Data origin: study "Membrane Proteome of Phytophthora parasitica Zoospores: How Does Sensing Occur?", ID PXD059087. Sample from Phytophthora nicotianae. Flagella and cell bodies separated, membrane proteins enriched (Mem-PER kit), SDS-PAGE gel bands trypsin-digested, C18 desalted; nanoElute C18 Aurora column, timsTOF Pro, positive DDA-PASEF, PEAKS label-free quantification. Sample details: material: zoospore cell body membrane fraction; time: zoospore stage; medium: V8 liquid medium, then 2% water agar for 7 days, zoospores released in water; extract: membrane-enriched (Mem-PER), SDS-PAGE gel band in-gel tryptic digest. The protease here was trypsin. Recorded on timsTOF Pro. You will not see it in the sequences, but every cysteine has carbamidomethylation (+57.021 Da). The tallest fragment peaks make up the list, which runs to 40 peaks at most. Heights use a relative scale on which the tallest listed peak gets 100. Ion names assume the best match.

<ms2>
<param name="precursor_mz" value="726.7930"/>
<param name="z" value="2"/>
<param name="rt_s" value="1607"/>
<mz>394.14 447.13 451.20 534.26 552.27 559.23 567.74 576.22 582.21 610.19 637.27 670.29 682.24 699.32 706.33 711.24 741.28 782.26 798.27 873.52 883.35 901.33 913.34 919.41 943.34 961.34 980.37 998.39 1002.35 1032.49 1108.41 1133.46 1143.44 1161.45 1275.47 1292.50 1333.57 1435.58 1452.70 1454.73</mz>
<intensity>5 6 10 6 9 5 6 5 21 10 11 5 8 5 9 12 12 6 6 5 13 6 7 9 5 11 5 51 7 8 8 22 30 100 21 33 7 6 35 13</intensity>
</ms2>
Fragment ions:
* 1161.45 = b10
* 998.39 = b9
* 1292.50 = b11
* 1143.44 = b10-H2O
* 1133.46 = a10
* 1275.47 = b11-NH3
* 883.35 = b8
* 741.28 = y7
* 552.27 = b5
* 1002.35 = y9
* 447.13 = int CGND
* 901.33 = y8
* 534.26 = b5-H2O
* 980.37 = b9-H2O
Likeliest peptide: SISYTCGNDYMAA 99%
Mods: only the fixed ones
Mass error: +1.2 ppm
Intensity explained: 57%
Bond coverage: 7 of 12
Neutral mass: 1451.571 Da
Specificity: one end was not made by the enzyme
Stretches of unproven order: S1-Y4, G7-N8